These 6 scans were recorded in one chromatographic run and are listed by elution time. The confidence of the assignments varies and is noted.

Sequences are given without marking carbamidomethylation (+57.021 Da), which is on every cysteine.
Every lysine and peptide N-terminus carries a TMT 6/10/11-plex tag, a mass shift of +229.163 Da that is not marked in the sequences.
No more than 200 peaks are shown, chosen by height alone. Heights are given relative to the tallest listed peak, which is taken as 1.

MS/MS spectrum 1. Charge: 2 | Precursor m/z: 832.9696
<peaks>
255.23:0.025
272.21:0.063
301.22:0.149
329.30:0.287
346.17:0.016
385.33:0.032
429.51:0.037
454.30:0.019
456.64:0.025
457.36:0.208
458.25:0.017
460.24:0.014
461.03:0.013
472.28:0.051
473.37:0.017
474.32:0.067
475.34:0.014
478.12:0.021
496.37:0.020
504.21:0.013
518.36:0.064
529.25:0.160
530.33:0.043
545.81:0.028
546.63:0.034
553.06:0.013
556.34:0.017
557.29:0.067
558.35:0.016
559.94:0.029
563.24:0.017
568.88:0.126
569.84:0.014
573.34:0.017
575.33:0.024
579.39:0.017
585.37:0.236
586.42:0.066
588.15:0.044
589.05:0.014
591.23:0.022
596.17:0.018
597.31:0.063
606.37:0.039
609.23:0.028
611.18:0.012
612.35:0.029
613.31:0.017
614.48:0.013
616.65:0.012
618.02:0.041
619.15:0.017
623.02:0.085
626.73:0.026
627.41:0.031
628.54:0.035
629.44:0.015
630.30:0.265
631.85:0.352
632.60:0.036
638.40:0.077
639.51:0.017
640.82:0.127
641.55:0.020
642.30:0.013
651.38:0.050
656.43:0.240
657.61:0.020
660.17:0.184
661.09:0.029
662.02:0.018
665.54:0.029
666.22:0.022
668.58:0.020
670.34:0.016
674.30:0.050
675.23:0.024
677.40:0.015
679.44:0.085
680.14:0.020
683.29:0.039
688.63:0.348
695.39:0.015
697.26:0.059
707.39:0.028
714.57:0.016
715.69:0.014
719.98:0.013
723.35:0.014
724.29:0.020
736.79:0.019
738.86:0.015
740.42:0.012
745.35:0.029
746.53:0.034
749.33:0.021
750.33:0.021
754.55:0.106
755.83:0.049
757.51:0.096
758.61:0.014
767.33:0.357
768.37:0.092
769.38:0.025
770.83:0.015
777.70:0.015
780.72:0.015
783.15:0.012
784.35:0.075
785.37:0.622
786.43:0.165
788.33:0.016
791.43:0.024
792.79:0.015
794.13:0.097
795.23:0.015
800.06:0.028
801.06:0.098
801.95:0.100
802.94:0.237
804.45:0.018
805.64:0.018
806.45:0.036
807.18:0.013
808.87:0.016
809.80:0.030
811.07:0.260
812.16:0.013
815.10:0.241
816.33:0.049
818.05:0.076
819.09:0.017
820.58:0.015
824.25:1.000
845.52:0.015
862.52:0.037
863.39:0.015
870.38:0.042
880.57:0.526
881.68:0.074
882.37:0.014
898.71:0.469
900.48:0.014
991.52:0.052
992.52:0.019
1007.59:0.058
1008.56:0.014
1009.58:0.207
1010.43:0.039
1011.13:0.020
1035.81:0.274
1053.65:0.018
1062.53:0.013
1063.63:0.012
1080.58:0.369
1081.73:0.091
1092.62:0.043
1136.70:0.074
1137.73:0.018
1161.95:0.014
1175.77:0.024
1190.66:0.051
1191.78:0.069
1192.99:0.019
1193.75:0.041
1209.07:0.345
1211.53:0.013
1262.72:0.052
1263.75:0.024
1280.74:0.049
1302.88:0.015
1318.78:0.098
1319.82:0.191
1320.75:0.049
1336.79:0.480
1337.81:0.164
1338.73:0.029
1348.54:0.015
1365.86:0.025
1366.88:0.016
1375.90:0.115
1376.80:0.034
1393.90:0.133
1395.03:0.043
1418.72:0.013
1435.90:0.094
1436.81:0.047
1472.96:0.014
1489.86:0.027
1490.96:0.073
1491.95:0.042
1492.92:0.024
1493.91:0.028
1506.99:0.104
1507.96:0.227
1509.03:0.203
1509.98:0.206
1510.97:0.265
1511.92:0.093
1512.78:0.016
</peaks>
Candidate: VQQAELHTGSLPR (99%)
Peak assignments: 255.23 (y2-NH3) | 272.21 (y2) | 301.22 (a1) | 329.30 (b1) | 385.33 (y3) | 457.36 (b2) | 458.25 (b2 iso1) | 472.28 (y4) | 473.37 (y4 iso1) | 529.25 (y5) | 530.33 (y5 iso1) | 568.88 (b8++) | 585.37 (b3) | 586.42 (b3 iso1) | 612.35 (y6-H2O) | 628.54 (a4) | 630.30 (y6) | 638.40 (b4-H2O) | 639.51 (b4-H2O iso1) | 656.43 (b4) | 657.61 (b4 iso1) | 757.51 (a5) | 767.33 (y7) | 785.37 (b5) | 786.43 (b5 iso1) | 824.25 (prec-H2O++) | 862.52 (y8-H2O) | 863.39 (y8-H2O iso1) | 880.57 (y8) | 898.71 (b6) | 991.52 (y9-H2O) | 1007.59 (a7) | 1009.58 (y9) | 1010.43 (y9 iso1) | 1080.58 (y10) | 1081.73 (y10 iso1) | 1136.70 (b8) | 1137.73 (b8 iso1) | 1175.77 (b9-H2O) | 1190.66 (y11-H2O) | 1193.75 (b9) | 1262.72 (b10-H2O) | 1280.74 (b10) | 1318.78 (y12-H2O) | 1336.79 (y12) | 1337.81 (y12 iso1) | 1365.86 (a11) | 1393.90 (b11) | 1395.03 (b11 iso1) | 1490.96 (b12) | 1491.95 (b12 iso1)

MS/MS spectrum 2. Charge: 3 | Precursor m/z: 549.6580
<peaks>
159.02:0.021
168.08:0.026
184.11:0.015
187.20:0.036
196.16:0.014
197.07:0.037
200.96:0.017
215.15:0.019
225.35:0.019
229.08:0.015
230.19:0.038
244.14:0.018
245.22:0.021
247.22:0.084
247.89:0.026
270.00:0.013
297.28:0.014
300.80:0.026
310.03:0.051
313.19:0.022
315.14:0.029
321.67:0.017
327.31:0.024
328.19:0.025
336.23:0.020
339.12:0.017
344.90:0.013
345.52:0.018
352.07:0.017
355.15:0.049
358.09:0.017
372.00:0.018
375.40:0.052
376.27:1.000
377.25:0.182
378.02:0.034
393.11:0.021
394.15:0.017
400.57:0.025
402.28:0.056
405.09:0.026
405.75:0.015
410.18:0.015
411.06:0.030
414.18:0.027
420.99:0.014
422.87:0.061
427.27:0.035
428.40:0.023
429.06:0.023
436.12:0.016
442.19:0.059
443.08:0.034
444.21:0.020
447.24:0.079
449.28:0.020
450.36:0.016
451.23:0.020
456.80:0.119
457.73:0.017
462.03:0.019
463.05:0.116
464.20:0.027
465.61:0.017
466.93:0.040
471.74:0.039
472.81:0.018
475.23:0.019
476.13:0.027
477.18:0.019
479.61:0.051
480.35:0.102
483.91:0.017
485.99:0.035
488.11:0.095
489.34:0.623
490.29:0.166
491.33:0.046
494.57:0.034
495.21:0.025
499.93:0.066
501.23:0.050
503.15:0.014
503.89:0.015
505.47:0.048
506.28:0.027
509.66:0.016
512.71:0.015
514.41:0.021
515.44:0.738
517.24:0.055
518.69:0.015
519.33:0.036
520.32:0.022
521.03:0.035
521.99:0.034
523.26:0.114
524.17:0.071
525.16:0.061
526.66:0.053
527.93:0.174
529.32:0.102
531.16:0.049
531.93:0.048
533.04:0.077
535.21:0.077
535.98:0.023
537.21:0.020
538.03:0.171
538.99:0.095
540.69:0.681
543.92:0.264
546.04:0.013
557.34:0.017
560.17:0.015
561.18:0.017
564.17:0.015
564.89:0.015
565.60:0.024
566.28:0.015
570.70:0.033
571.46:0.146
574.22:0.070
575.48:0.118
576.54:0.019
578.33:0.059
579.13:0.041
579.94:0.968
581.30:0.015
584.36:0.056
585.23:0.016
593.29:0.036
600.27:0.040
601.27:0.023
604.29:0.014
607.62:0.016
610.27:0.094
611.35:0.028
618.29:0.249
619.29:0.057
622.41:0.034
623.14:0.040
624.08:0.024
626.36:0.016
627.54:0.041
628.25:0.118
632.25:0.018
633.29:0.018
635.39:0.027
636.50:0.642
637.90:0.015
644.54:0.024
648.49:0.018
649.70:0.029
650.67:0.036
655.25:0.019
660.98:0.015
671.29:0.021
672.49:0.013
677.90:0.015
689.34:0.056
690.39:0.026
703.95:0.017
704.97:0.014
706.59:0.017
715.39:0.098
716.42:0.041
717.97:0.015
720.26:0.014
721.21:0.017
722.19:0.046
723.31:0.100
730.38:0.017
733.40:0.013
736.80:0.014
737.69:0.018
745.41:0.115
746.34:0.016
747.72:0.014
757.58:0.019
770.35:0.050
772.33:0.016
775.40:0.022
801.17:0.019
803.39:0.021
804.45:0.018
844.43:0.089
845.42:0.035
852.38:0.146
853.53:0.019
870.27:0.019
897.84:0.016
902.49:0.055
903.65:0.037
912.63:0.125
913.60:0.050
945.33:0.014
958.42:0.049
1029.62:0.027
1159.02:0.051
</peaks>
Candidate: QILMENAELK (99%)
Peak assignments: 376.27 (y1) | 377.25 (y1 iso1) | 489.34 (y2) | 490.29 (y2 iso1) | 515.44 (b7++) | 523.26 (y7-H2O++) | 543.92 (prec-H2O+++) | 579.94 (b8++) | 584.36 (b3) | 585.23 (b3 iso1) | 618.29 (y3) | 619.29 (y3 iso1) | 636.50 (b9++) | 689.34 (y4) | 690.39 (y4 iso1) | 715.39 (b4) | 716.42 (b4 iso1) | 803.39 (y5) | 844.43 (b5) | 845.42 (b5 iso1) | 958.42 (b6) | 1029.62 (b7)

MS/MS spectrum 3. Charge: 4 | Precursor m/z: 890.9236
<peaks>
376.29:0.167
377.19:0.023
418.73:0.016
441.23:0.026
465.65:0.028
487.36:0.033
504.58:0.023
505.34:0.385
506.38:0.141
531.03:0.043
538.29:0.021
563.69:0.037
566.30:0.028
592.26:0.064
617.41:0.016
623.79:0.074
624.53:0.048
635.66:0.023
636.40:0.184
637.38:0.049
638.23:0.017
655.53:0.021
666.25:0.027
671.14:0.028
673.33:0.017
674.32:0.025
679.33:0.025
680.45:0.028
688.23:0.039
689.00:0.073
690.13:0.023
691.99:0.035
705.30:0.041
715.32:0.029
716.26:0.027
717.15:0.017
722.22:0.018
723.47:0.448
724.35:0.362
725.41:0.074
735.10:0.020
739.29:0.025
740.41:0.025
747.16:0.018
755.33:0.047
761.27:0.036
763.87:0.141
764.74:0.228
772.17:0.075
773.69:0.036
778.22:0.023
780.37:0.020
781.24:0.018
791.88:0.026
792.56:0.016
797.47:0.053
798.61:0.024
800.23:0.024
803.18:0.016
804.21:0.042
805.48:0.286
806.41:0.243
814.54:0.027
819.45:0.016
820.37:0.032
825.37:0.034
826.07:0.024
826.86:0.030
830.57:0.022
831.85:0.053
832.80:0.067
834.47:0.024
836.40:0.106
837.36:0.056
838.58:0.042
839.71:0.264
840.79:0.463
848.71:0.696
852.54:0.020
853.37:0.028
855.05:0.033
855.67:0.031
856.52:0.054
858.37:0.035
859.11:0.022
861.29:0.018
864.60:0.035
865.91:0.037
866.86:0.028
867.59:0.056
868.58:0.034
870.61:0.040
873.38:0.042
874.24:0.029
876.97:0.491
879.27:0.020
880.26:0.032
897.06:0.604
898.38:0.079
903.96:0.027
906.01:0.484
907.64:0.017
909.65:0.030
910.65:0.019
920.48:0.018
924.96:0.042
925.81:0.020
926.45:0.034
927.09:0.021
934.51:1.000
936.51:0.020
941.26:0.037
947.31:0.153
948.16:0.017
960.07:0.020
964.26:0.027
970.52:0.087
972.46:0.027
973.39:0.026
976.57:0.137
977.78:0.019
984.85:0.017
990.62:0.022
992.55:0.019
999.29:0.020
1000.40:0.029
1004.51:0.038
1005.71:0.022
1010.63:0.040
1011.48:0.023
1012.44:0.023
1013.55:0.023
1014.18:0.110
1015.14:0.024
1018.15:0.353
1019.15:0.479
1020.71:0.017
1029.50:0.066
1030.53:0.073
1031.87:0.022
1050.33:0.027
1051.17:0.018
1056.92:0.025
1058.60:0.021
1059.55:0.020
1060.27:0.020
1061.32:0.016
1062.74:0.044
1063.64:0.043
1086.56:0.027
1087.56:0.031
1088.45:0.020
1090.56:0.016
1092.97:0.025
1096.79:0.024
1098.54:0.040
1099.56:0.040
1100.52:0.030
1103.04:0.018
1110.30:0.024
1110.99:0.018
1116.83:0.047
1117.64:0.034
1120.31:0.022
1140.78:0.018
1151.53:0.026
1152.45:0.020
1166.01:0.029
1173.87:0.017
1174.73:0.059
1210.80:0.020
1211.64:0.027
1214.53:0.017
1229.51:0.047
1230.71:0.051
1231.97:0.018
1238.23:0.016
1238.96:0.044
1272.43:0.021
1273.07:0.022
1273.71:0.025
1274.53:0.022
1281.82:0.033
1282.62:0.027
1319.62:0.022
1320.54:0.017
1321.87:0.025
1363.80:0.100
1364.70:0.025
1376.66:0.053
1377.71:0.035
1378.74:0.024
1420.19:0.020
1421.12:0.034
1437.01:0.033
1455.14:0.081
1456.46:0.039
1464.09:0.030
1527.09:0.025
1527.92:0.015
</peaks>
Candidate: NSM[Oxidation]HVDMADEAYSIGPAPSQQSYLSMEK (65%); else NSMHVDM[Oxidation]ADEAYSIGPAPSQQSYLSMEK (35%)
The peaks do not settle the modification site.
Peak assignments, assuming the first: 376.29 (y1) | 377.19 (y1 iso1) | 505.34 (y2) | 506.38 (y2 iso1) | 636.40 (y3) | 637.38 (y3 iso1) | 715.32 (b4) | 723.47 (y4) | 763.87 (y11++) | 805.48 (b12++) | 836.40 (y5) | 837.36 (y5 iso1) | 848.71 (b13++) | 976.57 (y16++) | 1018.15 (b17++) | 1086.56 (y7)

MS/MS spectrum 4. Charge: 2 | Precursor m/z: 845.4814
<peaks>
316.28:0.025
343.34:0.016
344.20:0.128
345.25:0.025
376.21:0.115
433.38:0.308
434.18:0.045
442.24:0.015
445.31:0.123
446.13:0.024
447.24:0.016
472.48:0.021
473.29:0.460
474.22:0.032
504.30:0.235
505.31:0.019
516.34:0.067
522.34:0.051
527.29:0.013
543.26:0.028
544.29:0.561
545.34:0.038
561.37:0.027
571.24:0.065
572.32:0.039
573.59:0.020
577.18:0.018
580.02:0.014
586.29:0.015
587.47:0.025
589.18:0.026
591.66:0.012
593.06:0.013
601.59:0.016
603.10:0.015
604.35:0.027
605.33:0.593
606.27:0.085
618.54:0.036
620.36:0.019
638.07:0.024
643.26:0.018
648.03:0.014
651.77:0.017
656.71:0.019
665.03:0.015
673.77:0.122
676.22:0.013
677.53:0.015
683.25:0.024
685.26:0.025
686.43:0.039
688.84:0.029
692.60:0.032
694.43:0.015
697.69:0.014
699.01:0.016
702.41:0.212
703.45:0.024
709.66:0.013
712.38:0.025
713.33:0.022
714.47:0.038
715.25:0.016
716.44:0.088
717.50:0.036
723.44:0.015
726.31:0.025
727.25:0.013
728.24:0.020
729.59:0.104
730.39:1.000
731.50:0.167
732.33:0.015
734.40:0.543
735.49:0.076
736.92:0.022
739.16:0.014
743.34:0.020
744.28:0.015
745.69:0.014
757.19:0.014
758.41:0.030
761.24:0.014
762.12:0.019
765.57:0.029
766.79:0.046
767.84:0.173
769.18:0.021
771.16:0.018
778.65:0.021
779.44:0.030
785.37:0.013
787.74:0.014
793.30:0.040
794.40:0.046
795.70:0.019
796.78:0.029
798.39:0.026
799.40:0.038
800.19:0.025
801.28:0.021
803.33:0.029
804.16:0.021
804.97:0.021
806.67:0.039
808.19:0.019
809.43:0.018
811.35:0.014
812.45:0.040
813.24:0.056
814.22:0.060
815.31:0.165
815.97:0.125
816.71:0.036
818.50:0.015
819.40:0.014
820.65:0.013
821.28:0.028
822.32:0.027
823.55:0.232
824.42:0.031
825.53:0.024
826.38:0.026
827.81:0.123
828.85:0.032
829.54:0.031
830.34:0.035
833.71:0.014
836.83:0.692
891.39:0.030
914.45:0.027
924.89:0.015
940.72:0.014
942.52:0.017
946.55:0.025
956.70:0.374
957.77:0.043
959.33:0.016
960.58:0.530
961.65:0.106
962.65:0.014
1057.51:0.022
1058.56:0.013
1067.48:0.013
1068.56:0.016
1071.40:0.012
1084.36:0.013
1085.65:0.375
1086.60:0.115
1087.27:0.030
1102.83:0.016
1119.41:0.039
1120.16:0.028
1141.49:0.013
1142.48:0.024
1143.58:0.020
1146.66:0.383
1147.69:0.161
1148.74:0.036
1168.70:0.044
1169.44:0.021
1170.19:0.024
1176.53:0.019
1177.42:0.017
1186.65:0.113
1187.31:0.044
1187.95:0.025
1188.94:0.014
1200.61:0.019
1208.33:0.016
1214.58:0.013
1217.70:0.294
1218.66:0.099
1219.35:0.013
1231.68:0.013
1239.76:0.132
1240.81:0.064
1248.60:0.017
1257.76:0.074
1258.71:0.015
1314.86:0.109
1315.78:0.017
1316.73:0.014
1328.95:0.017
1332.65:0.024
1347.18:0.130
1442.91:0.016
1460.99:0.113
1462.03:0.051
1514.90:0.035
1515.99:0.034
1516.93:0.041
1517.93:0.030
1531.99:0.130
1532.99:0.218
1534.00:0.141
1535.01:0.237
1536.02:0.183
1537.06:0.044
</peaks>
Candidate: NEAWILETAGK (99%)
Peak assignments: 316.28 (a1) | 344.20 (b1) | 376.21 (y1) | 433.38 (y2) | 445.31 (a2) | 473.29 (b2) | 474.22 (b2 iso1) | 504.30 (y3) | 505.31 (y3 iso1) | 516.34 (a3) | 544.29 (b3) | 545.34 (b3 iso1) | 605.33 (y4) | 606.27 (y4 iso1) | 673.77 (y10++) | 702.41 (a4) | 712.38 (b4-H2O) | 716.44 (y5-H2O) | 717.50 (y5-H2O iso1) | 730.39 (b4) | 731.50 (b4 iso1) | 734.40 (y5) | 735.49 (y5 iso1) | 826.38 (b5-NH3) | 829.54 (y6-H2O) | 836.83 (prec-H2O++) | 956.70 (b6) | 957.77 (b6 iso1) | 960.58 (y7) | 961.65 (y7 iso1) | 1085.65 (b7) | 1086.60 (b7 iso1) | 1146.66 (y8) | 1147.69 (y8 iso1) | 1168.70 (b8-H2O) | 1186.65 (b8) | 1217.70 (y9) | 1218.66 (y9 iso1) | 1257.76 (b9) | 1258.71 (b9 iso1)

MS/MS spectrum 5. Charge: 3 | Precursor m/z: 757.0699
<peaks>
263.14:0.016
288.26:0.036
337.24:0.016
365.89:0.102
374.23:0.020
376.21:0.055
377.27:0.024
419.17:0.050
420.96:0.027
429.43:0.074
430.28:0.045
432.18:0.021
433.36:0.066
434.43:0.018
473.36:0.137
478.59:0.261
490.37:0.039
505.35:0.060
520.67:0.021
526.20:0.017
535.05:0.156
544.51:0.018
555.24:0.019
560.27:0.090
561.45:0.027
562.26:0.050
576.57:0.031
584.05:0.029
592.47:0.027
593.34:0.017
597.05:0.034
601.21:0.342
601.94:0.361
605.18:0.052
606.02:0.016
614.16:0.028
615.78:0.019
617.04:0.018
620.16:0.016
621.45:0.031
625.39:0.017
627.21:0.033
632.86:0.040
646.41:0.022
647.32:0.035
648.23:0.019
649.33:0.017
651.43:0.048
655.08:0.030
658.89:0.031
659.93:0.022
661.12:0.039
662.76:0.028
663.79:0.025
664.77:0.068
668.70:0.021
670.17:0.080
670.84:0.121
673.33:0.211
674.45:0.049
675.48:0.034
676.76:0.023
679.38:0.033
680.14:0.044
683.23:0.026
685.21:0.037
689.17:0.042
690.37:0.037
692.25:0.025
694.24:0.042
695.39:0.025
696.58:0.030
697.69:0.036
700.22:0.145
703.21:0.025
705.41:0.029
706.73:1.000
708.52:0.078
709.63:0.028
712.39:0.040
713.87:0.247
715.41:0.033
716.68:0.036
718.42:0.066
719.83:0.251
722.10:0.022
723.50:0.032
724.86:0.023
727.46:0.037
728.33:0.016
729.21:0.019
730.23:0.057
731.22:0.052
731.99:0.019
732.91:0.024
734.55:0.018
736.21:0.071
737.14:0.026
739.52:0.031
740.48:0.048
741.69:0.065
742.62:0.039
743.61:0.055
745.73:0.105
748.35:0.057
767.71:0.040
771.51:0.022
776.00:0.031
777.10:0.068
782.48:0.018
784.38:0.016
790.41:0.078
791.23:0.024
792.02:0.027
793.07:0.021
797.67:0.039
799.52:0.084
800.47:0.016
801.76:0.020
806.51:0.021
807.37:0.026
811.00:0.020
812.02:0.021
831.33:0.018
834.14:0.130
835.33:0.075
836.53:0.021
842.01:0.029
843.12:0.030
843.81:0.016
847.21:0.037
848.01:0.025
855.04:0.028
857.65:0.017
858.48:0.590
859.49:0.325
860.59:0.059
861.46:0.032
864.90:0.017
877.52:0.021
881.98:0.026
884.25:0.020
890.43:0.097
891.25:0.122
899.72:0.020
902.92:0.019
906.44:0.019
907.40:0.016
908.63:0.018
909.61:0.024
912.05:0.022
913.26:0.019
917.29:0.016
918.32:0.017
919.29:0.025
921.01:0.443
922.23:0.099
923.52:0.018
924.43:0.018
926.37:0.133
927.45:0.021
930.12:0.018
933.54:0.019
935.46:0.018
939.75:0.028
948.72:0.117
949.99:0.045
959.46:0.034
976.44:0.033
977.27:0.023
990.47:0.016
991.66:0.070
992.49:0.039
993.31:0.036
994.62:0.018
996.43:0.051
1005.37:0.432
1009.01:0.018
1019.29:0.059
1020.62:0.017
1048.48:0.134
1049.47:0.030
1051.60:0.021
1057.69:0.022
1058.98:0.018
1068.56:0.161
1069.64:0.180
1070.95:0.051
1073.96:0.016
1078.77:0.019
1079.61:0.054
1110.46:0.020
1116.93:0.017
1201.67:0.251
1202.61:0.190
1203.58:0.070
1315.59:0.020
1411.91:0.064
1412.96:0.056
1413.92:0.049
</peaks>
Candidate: AMAGLGQPLPQEELDAMIR (99%)
Peak assignments: 288.26 (y2) | 365.89 (b6++) | 419.17 (y3) | 432.18 (b2) | 473.36 (y4-NH3) | 535.05 (b9++) | 560.27 (b4) | 561.45 (b4 iso1) | 601.21 (y10++) | 673.33 (b5) | 674.45 (b5 iso1) | 700.22 (y6-H2O) | 706.73 (y12++) | 718.42 (y6) | 858.48 (b7) | 859.49 (b7 iso1) | 890.43 (b15++) | 926.37 (b16++) | 1048.48 (b18++) | 1068.56 (b9) | 1201.67 (y10) | 1202.61 (y10 iso1)

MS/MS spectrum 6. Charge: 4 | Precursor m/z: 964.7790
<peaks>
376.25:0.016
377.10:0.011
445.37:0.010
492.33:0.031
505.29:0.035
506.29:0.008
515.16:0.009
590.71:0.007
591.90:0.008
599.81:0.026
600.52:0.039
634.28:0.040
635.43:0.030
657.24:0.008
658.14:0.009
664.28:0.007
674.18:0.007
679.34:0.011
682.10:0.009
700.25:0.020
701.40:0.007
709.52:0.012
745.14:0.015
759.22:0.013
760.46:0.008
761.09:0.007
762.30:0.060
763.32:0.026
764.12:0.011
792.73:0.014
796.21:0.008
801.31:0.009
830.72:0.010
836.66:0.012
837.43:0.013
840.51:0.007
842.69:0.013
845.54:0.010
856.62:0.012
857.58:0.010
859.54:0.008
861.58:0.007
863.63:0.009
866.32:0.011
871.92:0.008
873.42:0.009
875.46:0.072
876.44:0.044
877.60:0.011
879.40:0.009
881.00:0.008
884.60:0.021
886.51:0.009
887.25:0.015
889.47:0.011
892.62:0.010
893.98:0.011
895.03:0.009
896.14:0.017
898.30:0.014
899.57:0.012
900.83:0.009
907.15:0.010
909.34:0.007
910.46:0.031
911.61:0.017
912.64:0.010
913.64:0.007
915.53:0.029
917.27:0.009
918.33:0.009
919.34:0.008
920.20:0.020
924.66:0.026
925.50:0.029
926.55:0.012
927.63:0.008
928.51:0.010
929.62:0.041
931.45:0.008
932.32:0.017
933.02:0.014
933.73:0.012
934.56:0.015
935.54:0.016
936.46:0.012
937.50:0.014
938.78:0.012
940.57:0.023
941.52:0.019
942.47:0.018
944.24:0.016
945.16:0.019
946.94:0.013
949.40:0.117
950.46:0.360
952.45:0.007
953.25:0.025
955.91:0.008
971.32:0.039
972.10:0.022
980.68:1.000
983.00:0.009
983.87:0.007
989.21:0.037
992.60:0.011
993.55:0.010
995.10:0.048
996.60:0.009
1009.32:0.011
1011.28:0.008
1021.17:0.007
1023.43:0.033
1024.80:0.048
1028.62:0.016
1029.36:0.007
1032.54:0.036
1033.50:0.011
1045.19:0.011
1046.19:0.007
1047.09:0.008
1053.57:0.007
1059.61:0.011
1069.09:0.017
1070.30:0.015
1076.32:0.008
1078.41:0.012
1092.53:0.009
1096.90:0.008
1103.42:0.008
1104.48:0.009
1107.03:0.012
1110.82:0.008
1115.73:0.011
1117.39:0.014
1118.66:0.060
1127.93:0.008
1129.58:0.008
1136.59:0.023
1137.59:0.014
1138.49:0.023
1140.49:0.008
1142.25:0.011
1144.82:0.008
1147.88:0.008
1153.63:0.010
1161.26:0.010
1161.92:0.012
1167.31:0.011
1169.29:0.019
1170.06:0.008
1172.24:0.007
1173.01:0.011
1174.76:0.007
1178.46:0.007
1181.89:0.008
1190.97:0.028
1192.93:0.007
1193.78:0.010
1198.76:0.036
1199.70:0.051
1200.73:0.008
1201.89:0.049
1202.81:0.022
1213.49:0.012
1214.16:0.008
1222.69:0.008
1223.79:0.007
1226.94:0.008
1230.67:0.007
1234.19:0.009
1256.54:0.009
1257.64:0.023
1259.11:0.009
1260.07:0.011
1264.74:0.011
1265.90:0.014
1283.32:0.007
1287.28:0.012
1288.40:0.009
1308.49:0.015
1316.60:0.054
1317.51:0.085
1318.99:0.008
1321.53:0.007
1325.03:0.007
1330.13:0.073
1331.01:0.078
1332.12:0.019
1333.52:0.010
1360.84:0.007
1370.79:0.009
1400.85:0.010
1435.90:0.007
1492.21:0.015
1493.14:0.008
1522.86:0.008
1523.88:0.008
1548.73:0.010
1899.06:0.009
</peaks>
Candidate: GVPIIFADELDDSKPPPSSSM[Oxidation]PLILQEEK (99%)
Peak assignments: 505.29 (y2) | 506.29 (y2 iso1) | 599.81 (y8++) | 634.28 (y3) | 762.30 (y4) | 763.32 (y4 iso1) | 875.46 (y5) | 876.44 (y5 iso1) | 940.57 (y15-H2O++) | 949.40 (y15++) | 1198.76 (y8) | 1330.13 (b21++)

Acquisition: Material from Homo sapiens was analysed. The sample: material: cells (streptavidin-enriched proximity-labeled proteins); genotype: doxycycline-inducible AT1R-APEX overexpression; extract: biotin-streptavidin enrichment; method: TMT multiplexed labeling, Orbitrap. The protease used was trypsin. Fragmentation type: CID. Low-resolution MS/MS; allow 0.5 m/z on fragment masses.